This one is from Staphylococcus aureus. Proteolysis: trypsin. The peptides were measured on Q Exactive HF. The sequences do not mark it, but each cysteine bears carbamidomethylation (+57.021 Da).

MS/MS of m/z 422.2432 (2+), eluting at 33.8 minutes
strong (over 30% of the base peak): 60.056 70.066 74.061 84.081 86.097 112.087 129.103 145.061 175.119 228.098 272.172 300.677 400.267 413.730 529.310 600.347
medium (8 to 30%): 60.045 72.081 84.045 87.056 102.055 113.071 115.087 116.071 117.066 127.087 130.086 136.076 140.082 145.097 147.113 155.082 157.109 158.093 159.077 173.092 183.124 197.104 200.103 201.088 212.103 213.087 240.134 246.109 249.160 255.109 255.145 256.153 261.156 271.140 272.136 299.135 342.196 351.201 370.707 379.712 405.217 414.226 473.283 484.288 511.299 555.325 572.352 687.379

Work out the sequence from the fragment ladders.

The precursor m/z of 422.2432 at charge 2+ translates to a neutral mass of 842.472 Da.

With water plus a proton (19.018) as the starting point, the y ladder from the C-terminus reads:
y1 175.119: +156.101 = R
y 473.283: +298.164 = an open gap
y 572.352: +99.069 = V
y 687.379: +115.027 = D
Subtracting the last y ion from MH+: 156.10 = R

Reading from the N-terminal end, the b series starts at a proton (1.007):
b2 272.136: +271.129 = maybe D + R; order not shown
b4 484.288: +212.152 = maybe L/I + V; order not shown
b5 555.325: +71.037 = A
From the last b ion up to MH+ less water: 270.14 = maybe N + R; order not shown

b 484.288 plus y 473.283 differs from the neutral mass plus two protons by 113.08 = L/I
b 555.325 plus y 175.119 differs from the neutral mass plus two protons by 114.04 = N

Matched to RDVLANR, 842.472 Da calc. The steps do not tell L from I, so the letters chosen there are not shown by the ladders.

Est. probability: 99%
Peak labels:
  72.081 immonium V
  86.097 immonium L/I
  87.056 immonium N
  112.087 immonium R-NH3
  157.109 y1-H2O
  158.093 y1-NH3
  175.119 y1
  255.109 b2-NH3
  272.136 b2
  413.730 prec-NH3++
  473.283 y4
  484.288 b4
  555.325 b5
  572.352 y5
  687.379 y6